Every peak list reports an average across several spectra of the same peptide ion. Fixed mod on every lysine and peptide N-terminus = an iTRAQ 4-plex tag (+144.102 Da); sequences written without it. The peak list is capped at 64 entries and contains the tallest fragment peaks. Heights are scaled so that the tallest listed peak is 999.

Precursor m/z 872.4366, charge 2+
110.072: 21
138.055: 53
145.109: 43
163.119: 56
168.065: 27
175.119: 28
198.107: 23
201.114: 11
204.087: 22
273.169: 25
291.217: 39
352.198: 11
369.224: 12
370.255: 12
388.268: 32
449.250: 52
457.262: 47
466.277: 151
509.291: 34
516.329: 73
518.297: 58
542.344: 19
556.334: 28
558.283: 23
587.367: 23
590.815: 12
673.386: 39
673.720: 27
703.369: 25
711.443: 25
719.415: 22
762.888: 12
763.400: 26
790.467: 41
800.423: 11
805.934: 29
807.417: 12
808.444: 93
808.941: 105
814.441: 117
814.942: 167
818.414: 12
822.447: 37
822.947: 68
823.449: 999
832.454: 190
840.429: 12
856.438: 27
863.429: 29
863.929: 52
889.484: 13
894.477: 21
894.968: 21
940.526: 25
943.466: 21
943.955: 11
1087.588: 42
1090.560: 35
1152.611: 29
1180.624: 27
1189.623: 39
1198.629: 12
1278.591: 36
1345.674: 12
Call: RSS(ph)VNGEAGPVPPPR
How sure: 50%
Other contenders: RS(ph)SVNGEAGPVPPPR (45%)
Localization is not certain.
Protein match: EH domain-binding protein 1-like protein 1 (Ehbp1l1, Q99MS7); Protein positions: 1442-1456; Taxon: Mus musculus
Fragment assignments, taking the likeliest candidate: 145.11: whole tag, 175.12: y1, 352.20: y3-NH3, 369.22: y3, 449.25: y4-NH3, 457.26: b3-H3PO4, 466.28: y4, 556.33: b4-H3PO4, 590.82: b11-H3PO4 2+, 719.42: y7, 823.45: precursor-H3PO4 2+, 856.44: b7-H3PO4, 863.43: precursor-H2O 2+, 863.93: precursor-NH3 2+, 1090.56: y11, 1180.62: b11-H3PO4, 1189.62: y12, 1278.59: b11, 1345.67: y14-H3PO4

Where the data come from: The sample material stems from Mus musculus. The data were collected using HCD fragmentation.